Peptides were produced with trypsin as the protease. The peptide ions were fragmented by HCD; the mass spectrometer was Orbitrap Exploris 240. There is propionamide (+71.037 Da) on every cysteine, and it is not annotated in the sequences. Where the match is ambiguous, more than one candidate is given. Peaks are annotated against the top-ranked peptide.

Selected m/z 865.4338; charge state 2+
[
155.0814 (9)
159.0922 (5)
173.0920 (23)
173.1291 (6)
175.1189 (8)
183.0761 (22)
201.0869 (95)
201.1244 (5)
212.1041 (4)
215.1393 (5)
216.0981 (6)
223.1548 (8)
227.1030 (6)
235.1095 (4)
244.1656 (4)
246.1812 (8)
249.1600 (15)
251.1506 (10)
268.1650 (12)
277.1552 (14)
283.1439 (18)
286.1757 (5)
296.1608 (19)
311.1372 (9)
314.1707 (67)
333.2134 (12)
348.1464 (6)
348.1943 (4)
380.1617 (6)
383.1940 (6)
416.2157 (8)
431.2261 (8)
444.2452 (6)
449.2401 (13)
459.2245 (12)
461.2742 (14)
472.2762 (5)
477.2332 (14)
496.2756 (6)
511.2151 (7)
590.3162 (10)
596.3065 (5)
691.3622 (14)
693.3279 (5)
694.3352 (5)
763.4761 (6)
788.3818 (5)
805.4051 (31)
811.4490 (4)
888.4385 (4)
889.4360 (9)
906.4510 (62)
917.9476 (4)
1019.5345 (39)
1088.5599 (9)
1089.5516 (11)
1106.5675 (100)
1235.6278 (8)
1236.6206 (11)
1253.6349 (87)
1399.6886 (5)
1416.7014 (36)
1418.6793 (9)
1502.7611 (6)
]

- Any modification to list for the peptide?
  Negative.

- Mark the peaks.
  246.1812 → y2 +VK
333.2134 → y3 +S
461.2742 → y4 +Q
590.3162 → y5 +E
691.3622 → y6 +T
805.4051 → y7 +N
906.4510 → y8 +T
1019.5345 → y9 +L
1106.5675 → y10 +S
1253.6349 → y11 +F
1416.7014 → y12 +Y
201.0869 → b2 +EA
314.1707 → b3 +L
477.2332 → b4 +Y
444.2452 → y4-NH3
788.3818 → y7-NH3
888.4385 → y8-H2O
1088.5599 → y10-H2O
1089.5516 → y10-NH3
1235.6278 → y11-H2O
1236.6206 → y11-NH3
183.0761 → b2-H2O
296.1608 → b3-H2O
459.2245 → b4-H2O
693.3279 → b6-H2O
173.0920 → a2
286.1757 → a3
449.2401 → a4
173.1291 → int(SL-CO)
201.1244 → int(SL)
215.1393 → int(LT)
216.0981 → int(TN)
235.1095 → int(FS)
249.1600 → int(LY-CO)
277.1552 → int(LY)
283.1439 → int(YF-CO)
311.1372 → int(YF)
348.1943 → int(ALY)
416.2157 → int(SLTN)

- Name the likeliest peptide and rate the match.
  EALYFSLTNTEQSVK (confidence 99%)

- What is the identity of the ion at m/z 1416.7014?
  m/z 1416.7014 represents y12, namely the last 12 residues (YFSLTNTEQSVK), charge 1+.

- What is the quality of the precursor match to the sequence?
  Against the calculated m/z of 865.4358, the error is -2.3 ppm.

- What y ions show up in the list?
  y2, y3, y4, y5, y6, y7, y8, y9, y10, y11 and y12.